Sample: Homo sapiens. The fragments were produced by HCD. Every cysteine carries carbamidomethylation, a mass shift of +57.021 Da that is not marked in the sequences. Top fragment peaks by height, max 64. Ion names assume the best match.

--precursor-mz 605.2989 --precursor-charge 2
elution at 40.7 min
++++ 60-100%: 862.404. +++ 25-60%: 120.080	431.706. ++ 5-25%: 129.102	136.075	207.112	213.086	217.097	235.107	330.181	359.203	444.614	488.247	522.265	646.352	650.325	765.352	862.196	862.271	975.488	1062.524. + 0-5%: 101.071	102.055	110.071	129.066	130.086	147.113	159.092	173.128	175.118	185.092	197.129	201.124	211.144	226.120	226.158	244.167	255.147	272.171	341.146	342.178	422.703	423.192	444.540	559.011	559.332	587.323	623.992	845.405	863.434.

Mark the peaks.
y1 +R = 175.118, y2 +P = 272.171, y3 +S = 359.203, y4 +Y = 522.265, y5 +Q = 650.325, y6 +D = 765.352, y7 +P = 862.404, y7²⁺ = 431.706, y8 +L = 975.488, y8²⁺ = 488.247, y9 +S = 1062.524, b2 +FS = 235.107, y2-NH3 = 255.147, y3-NH3 = 342.178, y7-H2O²⁺ = 422.703, y7-NH3²⁺ = 423.192, b2-H2O = 217.097, b3-H2O = 330.181, a2 = 207.112, int(SL-CO) = 173.128, int(SP) = 185.092, int(SL) = 201.124, int(LP) = 211.144, int(PD) = 213.086, int(PDQ) = 341.146, immonium Q = 101.071, immonium F = 120.080, immonium Y = 136.075

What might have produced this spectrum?
- FSLPDQYSPR (very strong)